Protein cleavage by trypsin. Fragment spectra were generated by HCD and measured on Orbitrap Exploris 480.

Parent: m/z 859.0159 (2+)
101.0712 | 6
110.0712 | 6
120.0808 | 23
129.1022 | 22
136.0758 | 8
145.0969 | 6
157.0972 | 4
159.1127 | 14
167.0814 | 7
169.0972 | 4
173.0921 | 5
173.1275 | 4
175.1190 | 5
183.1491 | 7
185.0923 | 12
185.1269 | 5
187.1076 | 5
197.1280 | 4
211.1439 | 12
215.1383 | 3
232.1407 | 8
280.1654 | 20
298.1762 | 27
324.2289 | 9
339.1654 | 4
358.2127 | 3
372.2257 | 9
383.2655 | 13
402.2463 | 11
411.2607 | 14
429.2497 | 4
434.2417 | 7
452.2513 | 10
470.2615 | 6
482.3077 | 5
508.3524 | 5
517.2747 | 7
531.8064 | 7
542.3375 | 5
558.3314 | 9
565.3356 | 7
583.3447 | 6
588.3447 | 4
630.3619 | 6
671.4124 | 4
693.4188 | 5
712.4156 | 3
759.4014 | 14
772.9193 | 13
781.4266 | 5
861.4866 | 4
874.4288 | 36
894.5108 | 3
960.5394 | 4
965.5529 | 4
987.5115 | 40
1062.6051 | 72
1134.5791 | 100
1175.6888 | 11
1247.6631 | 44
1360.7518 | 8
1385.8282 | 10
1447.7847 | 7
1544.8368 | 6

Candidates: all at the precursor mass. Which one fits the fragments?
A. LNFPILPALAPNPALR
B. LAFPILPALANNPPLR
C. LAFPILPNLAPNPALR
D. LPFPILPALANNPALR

Option B, LAFPILPALANNPPLR.

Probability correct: 99%
Matched peaks: 1062.6051 (y10), 120.0808 (immonium F), 1175.6888 (y11), 1385.8282 (y13), 324.2289 (internal PIL), 531.8064 (y10^2+), 482.3077 (y4), 781.4266 (y7), 175.1190 (y1), 185.1269 (b2), 693.4188 (y13^2+), 542.3375 (b5), 588.3447 (y11^2+), 429.2497 (b4), 965.5529 (y9), 894.5108 (y8), 358.2127 (internal FPI)
Another precursor seems to contribute: TAPSLIFIDEIDAVGR (2+, m/z 858.96): 173.0921 (b2), 232.1407 (y2), 402.2463 (y4), 470.2615 (b5), 517.2747 (y5), 583.3447 (b6), 759.4014 (y7), 874.4288 (y8), 987.5115 (y9), 1134.5791 (y10), 1247.6631 (y11), 1360.7518 (y12), 1447.7847 (y13), 1544.8368 (y14)